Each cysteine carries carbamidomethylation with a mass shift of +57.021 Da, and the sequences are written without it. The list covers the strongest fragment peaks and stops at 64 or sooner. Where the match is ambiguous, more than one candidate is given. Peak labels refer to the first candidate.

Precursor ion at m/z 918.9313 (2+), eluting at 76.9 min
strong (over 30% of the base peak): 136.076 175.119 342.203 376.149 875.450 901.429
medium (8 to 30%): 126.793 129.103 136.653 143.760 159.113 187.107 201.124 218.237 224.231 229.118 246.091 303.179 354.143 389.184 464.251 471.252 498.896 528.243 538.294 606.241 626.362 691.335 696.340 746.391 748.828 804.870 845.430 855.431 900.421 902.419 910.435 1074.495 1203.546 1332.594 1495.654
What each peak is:
136.076	immonium Y
175.119	y1
201.124	a2
229.118	b2
303.179	y2
342.203	b3
691.335	y5-NH3
804.870	y12++
845.430	y6
1074.495	y8
1203.546	y9
1332.594	y10
1495.654	y11
Peptide: LDIYEENDHELYQR
Posterior probability: 99%
Molecular formula: C80H117N21O29
Precursor mass error: +8.4 ppm
Intensity explained: 38%
Bond coverage: 8 of 13
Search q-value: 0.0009
Precursor neutral mass: 1835.848 Da

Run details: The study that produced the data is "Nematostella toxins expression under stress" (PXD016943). The sample was obtained from Nematostella vectensis. Sample conditions: material: whole polyps (3 females pooled); strain: North Carolina population; treatment: control (20 °C, normal conditions). Proteins were subjected to digestion with trypsin. Which instrument and fragmentation? Q Exactive and HCD.